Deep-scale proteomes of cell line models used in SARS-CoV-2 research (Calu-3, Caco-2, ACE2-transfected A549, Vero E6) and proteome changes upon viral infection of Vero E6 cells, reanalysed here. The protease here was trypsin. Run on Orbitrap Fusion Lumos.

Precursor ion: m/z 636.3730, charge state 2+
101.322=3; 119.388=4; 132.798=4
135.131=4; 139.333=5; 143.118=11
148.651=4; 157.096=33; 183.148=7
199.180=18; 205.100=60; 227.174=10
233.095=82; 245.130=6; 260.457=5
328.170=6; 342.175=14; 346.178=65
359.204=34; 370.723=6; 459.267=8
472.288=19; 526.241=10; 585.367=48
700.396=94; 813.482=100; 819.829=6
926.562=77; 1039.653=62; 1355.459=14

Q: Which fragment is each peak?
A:
813.482  y7
700.396  y6
233.095  b2
926.562  y8
346.178  b3
1039.653  y9
205.100  a2
585.367  y5
359.204  y3
472.288  y4
199.180  LL-28 internal
342.175  y3-17
227.174  LL internal
459.267  b4
245.130  ML internal
328.170  b3-18

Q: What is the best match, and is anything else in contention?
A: TMLLLDILPSR (0.99)

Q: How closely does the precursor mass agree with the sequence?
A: A theoretical m/z of 636.3732 puts the error at -0.4 ppm.

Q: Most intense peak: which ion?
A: The peak at m/z 813.482 is assigned to y7, which represents the last 7 residues (LDILPSR), charge 1+.

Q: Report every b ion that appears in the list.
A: b2, b3 and b4.